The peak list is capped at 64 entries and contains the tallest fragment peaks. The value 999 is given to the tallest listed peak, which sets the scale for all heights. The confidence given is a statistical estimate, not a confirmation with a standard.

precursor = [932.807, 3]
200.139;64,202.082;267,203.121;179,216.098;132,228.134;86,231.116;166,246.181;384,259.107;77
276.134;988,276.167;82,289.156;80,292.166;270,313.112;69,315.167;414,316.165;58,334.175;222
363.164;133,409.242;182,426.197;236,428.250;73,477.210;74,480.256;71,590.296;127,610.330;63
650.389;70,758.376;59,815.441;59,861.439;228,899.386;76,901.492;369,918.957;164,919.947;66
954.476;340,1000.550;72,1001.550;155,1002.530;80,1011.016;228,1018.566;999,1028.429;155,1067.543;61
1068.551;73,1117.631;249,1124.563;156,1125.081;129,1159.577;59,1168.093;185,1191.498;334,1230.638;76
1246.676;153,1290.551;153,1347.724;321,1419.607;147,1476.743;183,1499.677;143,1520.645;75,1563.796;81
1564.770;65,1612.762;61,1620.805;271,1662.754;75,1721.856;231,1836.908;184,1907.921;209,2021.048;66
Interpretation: SVFQSNLLADTGSETEVPRDLQYKV (99%)
PTMs: none
Chemical formula: C122H194N32O43
Bonds covered: 18 of 24
Observed mass: 2795.399 Da
Assignments: 200.14 int NL-CO, 202.08 int SN, 216.10 int QS, 228.13 int NL, 246.18 y2, 276.13 int FQ, 292.17 int YK, 315.17 int SNL, 316.17 b3-H2O, 334.18 b3, 363.16 int FQS, 409.24 y3, 428.25 int SNLL, 477.21 int FQSN, 610.33 int PRDLQ, 650.39 y5, 758.38 b7-H2O, 861.44 y15²⁺, 918.96 y16²⁺, 954.48 y17²⁺, 1000.55 y8-H2O, 1001.55 y8-NH3, 1011.02 y18²⁺, 1018.57 y8, 1067.54 y19²⁺, 1117.63 y9, 1124.56 y20²⁺, 1159.58 b11-NH3, 1168.09 y21²⁺, 1246.68 y10, 1347.72 y11, 1476.74 y12, 1563.80 y13, 1620.81 y14, 1662.75 b16-NH3, 1721.86 y15, 1836.91 y16, 1907.92 y17, 2021.05 y18
Likely co-fragmented peptide: MVLTEVYEC(cam)C(cam)VGFTR (2+, m/z 932.43): 231.12 b2, 276.17 y2, 480.26 y4, 899.39 y7, 1028.43 y8, 1290.55 y10, 1419.61 y11, 1520.65 y12

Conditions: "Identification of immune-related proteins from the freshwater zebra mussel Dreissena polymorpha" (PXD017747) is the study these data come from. The sample comes from Dreissena polymorpha. Protein digestion was performed with trypsin. Instrument used: Q Exactive HF.